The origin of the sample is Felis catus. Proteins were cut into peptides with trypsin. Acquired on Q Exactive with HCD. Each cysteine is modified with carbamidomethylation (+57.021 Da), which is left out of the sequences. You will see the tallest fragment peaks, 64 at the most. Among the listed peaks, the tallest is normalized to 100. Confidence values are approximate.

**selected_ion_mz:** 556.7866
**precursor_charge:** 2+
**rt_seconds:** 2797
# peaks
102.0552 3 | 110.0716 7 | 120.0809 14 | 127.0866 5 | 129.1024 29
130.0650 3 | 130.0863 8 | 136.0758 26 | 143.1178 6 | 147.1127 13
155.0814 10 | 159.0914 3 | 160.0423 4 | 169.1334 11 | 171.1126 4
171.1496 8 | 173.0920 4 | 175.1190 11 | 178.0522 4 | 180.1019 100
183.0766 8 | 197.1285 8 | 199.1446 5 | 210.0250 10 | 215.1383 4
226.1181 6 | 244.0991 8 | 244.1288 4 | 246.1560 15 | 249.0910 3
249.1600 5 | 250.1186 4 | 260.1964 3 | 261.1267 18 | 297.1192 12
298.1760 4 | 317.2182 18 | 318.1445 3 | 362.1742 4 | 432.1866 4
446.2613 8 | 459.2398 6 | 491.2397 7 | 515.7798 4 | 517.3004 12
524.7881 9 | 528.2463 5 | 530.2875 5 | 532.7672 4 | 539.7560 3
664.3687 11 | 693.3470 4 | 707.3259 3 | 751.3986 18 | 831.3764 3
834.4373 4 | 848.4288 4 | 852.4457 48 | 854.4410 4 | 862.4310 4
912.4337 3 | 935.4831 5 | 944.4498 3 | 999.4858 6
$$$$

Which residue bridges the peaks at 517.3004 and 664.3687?
A gap of 147.0683 fits phenylalanine (F), residue mass 147.0684.

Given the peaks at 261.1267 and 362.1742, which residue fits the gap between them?
Peak-to-peak difference 101.0475; matches threonine (T), residue mass 101.0477.

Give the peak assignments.
y(8) (852.4457), y(1)-H2O (129.1024), y(7) (751.3986), y(3) (317.2182), b(2) (261.1267), imm F (120.0809), y(1) (147.1127), y(5) (517.3004), y(6) (664.3687), p-CH4SO++ (524.7881), b(2)-CH4SO (197.1285), y(4) (446.2613), y(1)-NH3 (130.0863), y(9)-H2O++ (491.2397), y(9) (999.4858), y(9)-CH4SO (935.4831), y(8)-H2O (834.4373), b(3) (362.1742), b(3)-CH4SO (298.1760), y(2) (260.1964), imm E (102.0552)

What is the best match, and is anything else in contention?
1) LM(+15.99)TSFAEGLK: 99%

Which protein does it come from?
Apolipoprotein C-I (APOC1, P0DM82), residues 62 to 71.

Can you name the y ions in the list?
y1, y2, y3, y4, y5, y6, y7, y8 and y9.

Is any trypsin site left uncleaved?
No.